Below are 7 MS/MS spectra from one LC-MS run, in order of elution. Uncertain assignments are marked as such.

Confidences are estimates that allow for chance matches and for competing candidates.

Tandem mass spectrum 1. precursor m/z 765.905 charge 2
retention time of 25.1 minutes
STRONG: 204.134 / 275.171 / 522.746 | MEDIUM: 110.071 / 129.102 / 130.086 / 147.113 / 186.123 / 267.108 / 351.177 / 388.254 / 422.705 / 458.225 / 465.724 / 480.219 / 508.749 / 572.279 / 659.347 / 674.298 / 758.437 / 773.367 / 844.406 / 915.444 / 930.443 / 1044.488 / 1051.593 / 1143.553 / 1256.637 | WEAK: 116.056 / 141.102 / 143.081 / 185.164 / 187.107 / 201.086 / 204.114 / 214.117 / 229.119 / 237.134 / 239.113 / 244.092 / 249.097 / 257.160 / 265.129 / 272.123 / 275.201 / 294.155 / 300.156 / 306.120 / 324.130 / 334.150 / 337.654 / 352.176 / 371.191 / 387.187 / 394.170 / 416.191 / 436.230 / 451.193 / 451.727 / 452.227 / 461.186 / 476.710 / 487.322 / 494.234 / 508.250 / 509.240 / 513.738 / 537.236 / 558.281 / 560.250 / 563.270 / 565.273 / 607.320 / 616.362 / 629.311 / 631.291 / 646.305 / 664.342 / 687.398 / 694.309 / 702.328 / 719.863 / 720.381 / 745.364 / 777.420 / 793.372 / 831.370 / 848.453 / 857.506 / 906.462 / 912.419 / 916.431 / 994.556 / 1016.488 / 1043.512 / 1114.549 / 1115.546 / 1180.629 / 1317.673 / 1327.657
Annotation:
147.113: y1 +K
204.134: y2 +G
275.171: y3 +A
388.254: y4 +I
487.322: y5 +V
616.362: y6 +E
687.398: y7 +A
758.437: y8 +A
857.506: y9 +V
994.556: y10 +H
1051.593: y11 +G
1180.629: y12 +E
1317.673: y13 +H
659.347: y13^2+
214.117: b2 +[Carbamidomethyl]-GV
351.177: b3 +H
480.219: b4 +E
537.236: b5 +G
674.298: b6 +H
773.367: b7 +V
387.187: b7^2+
844.406: b8 +A
422.705: b8^2+
915.444: b9 +A
458.225: b9^2+
1044.488: b10 +E
522.746: b10^2+
1143.553: b11 +V
572.279: b11^2+
1256.637: b12 +I
1327.657: b13 +A
664.342: b13^2+
129.102: y1-H2O
130.086: y1-NH3
187.107: y2-NH3
257.160: y3-H2O
513.738: b10-H2O^2+
563.270: b11-H2O^2+
186.123: a2
452.227: a4
646.305: a6
1016.488: a10
143.081: AA internal
201.086: AE internal
229.119: EV internal
237.134: VH internal
239.113: HE-CO internal
249.097: HE-H2O internal
267.108: HE internal
272.123: AAE internal
294.155: GHV internal
300.156: AEV internal
306.120: HEG-H2O internal
324.130: HEG internal
371.191: VAAE internal
461.186: HEGH internal
110.071: imm H
Best candidate: [Carbamidomethyl]-GVHEGHVAAEVIAGK
Chance of being right: 0.70
Not ruled out: something else [0.30]

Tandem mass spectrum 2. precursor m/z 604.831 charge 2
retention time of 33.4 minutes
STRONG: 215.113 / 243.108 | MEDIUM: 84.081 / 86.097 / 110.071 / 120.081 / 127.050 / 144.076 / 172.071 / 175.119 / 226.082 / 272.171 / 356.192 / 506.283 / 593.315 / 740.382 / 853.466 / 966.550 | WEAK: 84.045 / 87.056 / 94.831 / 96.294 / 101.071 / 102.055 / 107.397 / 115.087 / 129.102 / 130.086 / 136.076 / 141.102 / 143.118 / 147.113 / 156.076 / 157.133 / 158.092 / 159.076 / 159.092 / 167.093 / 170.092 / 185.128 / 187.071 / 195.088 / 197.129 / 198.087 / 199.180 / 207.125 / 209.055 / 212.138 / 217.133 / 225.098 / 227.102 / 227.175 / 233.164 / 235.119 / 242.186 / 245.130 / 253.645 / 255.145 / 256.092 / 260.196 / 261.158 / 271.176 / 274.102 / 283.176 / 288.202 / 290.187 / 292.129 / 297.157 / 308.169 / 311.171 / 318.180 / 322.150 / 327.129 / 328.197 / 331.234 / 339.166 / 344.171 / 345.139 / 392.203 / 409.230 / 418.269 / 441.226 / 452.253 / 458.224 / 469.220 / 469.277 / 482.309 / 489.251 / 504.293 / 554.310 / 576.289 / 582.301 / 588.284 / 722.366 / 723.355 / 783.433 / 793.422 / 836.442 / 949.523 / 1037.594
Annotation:
175.119: y1 +R
272.171: y2 +P
409.230: y3 +H
506.283: y4 +P
593.315: y5 +S
740.382: y6 +F
853.466: y7 +I
966.550: y8 +I
1037.594: y9 +A
172.071: b1 +[Carbamidomethyl]-N
243.108: b2 +A
356.192: b3 +I
469.277: b4 +I
158.092: y1-NH3
255.145: y2-NH3
392.203: y3-NH3
489.251: y4-NH3
576.289: y5-NH3
722.366: y6-H2O
723.355: y6-NH3
836.442: y7-NH3
949.523: y8-NH3
225.098: b2-H2O
226.082: b2-NH3
339.166: b3-NH3
452.253: b4-NH3
144.076: a1
215.113: a2
328.197: a3
157.133: AI-CO internal
185.128: AI internal
199.180: II-CO internal
207.125: PH-CO internal
227.175: II internal
233.164: IF-CO internal
235.119: PH internal
261.158: IF internal
322.150: SPH internal
469.220: FSPH internal
86.097: imm L/I
87.056: imm N
110.071: imm H
120.081: imm F
Best candidate: [Carbamidomethyl]-NAIIFSPHPR
Chance of being right: 0.85
Not ruled out: something else [0.15]
Elemental formula: C55H85N17O14 | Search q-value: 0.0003 | Protein's organism: Escherichia coli

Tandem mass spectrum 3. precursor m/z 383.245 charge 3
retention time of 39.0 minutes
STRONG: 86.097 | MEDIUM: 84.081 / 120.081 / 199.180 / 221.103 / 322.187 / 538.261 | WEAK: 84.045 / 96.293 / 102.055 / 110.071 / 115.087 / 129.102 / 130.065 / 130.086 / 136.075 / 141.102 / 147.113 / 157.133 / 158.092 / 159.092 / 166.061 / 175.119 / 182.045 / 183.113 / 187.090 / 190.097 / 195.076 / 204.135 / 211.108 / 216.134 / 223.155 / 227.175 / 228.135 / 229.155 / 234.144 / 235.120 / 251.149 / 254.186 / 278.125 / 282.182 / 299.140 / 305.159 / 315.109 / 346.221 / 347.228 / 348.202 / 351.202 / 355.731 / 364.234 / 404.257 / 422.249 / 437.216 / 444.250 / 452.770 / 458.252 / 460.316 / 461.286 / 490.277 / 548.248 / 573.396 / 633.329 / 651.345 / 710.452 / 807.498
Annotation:
147.113: y1 +K
234.144: y2 +S
347.228: y3 +L
460.316: y4 +I
573.396: y5 +I
710.452: y6 +H
355.731: y6^2+
404.257: y7^2+ +P
227.175: b2 +LI
129.102: y1-H2O
130.086: y1-NH3
216.134: y2-H2O
452.770: y8-NH3^2+
199.180: a2
223.155: HI-CO internal
228.135: IN internal
235.120: PH internal
251.149: HI internal
348.202: PHI internal
364.234: HII internal
461.286: PHII internal
84.081: imm K-NH3
86.097: imm L/I
110.071: imm H
Best candidate: LINPHIILSK
Chance of being right: 0.99
Elemental formula: C54H94N14O13 | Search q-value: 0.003 | Protein's organism: Escherichia coli | Peptide ends: one end was not made by the enzyme

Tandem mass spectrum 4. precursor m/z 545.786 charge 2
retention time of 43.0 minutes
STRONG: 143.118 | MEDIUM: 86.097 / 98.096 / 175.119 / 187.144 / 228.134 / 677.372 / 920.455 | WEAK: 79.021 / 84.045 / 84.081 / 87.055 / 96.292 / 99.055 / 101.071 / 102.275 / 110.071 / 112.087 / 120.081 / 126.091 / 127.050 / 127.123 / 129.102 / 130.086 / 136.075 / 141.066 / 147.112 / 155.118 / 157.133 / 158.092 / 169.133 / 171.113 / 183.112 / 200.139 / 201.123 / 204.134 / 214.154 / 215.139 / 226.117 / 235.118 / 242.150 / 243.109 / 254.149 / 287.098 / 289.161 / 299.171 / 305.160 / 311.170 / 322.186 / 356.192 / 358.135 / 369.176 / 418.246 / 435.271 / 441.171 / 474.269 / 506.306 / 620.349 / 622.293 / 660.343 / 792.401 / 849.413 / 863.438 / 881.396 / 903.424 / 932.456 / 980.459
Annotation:
175.119: y1 +R
322.186: y2 +F
435.271: y3 +L
506.306: y4 +A
620.349: y5 +N
677.372: y6 +G
792.401: y7 +D
863.438: y8 +A
920.455: y9 +G
171.113: b1 +[Carbamidomethyl]-L
228.134: b2 +G
299.171: b3 +A
158.092: y1-NH3
305.160: y2-NH3
418.246: y3-NH3
660.343: y6-NH3
903.424: y9-NH3
143.118: a1
200.139: a2
243.109: GNA internal
287.098: DGN internal
356.192: GNAL internal
358.135: ADGN internal
86.097: imm L/I
87.055: imm N
112.087: imm R-NH3
120.081: imm F
Best candidate: [Carbamidomethyl]-LGADGNALFR
Chance of being right: 0.85
Not ruled out: something else [0.15]
Elemental formula: C47H75N15O15 | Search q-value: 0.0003 | Protein's organism: Escherichia coli

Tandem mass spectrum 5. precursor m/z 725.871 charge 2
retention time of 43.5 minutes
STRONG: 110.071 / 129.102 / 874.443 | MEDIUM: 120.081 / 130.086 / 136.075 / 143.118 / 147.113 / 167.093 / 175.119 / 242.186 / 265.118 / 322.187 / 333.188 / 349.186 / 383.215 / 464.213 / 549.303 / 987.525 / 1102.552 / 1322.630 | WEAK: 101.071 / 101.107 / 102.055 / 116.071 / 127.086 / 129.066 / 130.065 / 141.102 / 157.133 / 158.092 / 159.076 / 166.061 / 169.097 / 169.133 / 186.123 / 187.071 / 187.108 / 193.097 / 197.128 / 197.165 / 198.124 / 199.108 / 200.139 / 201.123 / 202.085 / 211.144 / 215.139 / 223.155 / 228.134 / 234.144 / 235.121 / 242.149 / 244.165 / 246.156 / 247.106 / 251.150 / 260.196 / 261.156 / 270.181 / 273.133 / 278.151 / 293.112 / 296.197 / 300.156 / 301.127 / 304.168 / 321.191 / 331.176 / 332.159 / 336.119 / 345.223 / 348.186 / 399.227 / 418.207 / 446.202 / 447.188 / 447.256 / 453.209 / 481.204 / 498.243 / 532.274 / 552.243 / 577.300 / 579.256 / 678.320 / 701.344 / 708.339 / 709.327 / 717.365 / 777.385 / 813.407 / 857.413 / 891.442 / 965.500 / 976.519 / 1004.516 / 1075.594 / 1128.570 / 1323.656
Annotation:
175.119: y1 +R
246.156: y2 +A
333.188: y3 +S
579.256: y5 +MD
678.320: y6 +V
777.385: y7 +V
874.443: y8 +P
987.525: y9 +I
1102.552: y10 +D
186.123: b1 +[Carbamidomethyl]-K
349.186: b2 +Y
464.213: b3 +D
577.300: b4 +I
158.092: y1-NH3
857.413: y8-NH3
331.176: b2-H2O
332.159: b2-NH3
446.202: b3-H2O
447.188: b3-NH3
321.191: a2
549.303: a4
296.197: PVV internal
101.107: imm K
136.075: imm Y
Best candidate: [Carbamidomethyl]-KYDIPVVMDSAR
Chance of being right: 0.45
Not ruled out: something else [0.55]

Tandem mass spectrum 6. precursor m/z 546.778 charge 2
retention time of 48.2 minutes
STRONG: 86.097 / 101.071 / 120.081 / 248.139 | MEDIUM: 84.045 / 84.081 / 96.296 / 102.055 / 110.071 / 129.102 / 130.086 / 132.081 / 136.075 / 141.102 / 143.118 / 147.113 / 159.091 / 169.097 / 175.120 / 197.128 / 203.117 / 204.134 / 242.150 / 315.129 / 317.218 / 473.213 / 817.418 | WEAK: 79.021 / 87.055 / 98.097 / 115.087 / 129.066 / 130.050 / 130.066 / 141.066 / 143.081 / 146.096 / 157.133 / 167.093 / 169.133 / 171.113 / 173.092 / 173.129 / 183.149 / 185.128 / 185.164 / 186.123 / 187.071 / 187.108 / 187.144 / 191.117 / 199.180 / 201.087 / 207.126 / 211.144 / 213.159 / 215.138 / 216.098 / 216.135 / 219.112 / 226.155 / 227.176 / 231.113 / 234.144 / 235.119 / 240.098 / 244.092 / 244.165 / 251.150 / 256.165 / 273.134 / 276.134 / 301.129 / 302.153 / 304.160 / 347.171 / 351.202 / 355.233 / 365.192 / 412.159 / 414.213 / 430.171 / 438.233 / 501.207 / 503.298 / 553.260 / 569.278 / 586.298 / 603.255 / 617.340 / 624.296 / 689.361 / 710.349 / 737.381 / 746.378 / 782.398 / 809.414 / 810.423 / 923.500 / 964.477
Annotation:
147.113: y1 +K
204.134: y2 +G
317.218: y3 +L
503.298: y4 +W
617.340: y5 +N
746.378: y6 +E
817.418: y7 +A
129.066: b1 +[Carbamidomethyl]-A
276.134: b2 +F
347.171: b3 +A
129.102: y1-H2O
130.086: y1-NH3
186.123: y2-H2O
187.108: y2-NH3
101.071: a1
248.139: a2
143.118: LG-CO internal
171.113: LG internal
173.092: AE-CO internal
191.117: FA-CO internal
201.087: AE internal
216.098: EN-CO internal
219.112: FA internal
244.092: EN internal
273.134: NW-CO internal
301.129: NW internal
315.129: AEN internal
412.159: ENW-H2O internal
414.213: NWL internal
430.171: ENW internal
501.207: AENW internal
84.045: imm E-H2O
84.081: imm K-NH3
86.097: imm L/I
87.055: imm N
102.055: imm E
120.081: imm F
159.091: imm W
Best candidate: [Carbamidomethyl]-AFAENWLGK
Chance of being right: 0.90
Elemental formula: C51H73N13O14 | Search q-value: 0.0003 | Protein's organism: Escherichia coli

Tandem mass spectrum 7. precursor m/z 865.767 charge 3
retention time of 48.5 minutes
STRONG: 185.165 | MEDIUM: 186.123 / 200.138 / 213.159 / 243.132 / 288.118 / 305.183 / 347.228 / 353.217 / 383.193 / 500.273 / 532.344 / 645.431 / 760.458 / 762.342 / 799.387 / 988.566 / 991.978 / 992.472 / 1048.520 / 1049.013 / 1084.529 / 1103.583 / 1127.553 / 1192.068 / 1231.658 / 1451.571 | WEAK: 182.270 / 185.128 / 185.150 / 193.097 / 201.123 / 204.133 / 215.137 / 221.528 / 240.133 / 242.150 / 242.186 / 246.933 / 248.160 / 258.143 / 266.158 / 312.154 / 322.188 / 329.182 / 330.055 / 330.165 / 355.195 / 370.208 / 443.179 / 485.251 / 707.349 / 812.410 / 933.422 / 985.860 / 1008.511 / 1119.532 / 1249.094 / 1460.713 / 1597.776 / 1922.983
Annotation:
248.160: y2 +TK
347.228: y3 +V
532.344: y4 +K[Carbamidomethyl]
645.431: y5 +L
760.458: y6 +D
988.566: y8 +ID
1103.583: y9 +D
1231.658: y11 +GA
1460.713: y13 +ND
1597.776: y14 +H
799.387: y14^2+
991.978: y18^2+
1048.520: y19^2+ +I
1127.553: y21^2+ +SA
1192.068: y22^2+ +E
213.159: b2 +VL
500.273: b5 +ESA
185.165: a2
185.128: AI internal
201.123: VT internal
215.137: LE-CO internal
243.132: LE internal
288.118: ESA internal
312.154: LES-H2O internal
330.165: LES internal
370.208: AIAN internal
992.472: y18^2+ isotope
1049.013: y19^2+ isotope
Best candidate: VLESAIANAEHNDGADIDDLK[Carbamidomethyl]VTK
Chance of being right: 0.70
Not ruled out: VLESAIANAEHNDGADIDDLKVTK[Carbamidomethyl] [0.05]; something else [0.25]

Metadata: The sample originates from Escherichia coli. Digestion of the proteins employed trypsin. Acquisition: HCD on Q Exactive.